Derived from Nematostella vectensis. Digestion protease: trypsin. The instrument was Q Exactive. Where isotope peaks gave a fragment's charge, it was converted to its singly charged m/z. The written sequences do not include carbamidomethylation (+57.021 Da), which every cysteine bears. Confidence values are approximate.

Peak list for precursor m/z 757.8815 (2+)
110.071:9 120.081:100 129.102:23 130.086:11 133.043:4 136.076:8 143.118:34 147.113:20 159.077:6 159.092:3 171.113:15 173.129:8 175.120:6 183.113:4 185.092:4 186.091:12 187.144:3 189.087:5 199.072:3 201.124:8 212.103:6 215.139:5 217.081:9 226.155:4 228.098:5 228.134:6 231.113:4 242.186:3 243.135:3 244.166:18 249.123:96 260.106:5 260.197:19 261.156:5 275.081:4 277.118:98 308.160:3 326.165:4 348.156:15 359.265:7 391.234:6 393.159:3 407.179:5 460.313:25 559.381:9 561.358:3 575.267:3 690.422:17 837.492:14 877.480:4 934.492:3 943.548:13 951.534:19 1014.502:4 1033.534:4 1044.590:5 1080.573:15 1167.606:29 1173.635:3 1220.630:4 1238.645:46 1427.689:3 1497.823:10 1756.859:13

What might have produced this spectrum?
FEASENFMVTVLK, probability 0.99

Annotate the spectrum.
{"F immonium": 120.081, "y1-H2O": 129.102, "y1-NH3": 130.086, "y1": 147.113, "internal-AS": 159.077, "internal-VT-CO": 173.129, "internal-VT-H2O": 183.113, "internal-SE-CO": 189.087, "internal-SE-H2O": 199.072, "internal-VT": 201.124, "internal-SE": 217.081, "y2-H2O": 242.186, "a2": 249.123, "y2": 260.197, "b2": 277.118, "b3": 348.156, "y3": 359.265, "internal-NFM": 393.159, "y4": 460.313, "y5": 559.381, "y6": 690.422, "y7": 837.492, "y8": 951.534, "y9": 1080.573, "y10": 1167.606, "y11-H2O": 1220.630, "y11": 1238.645}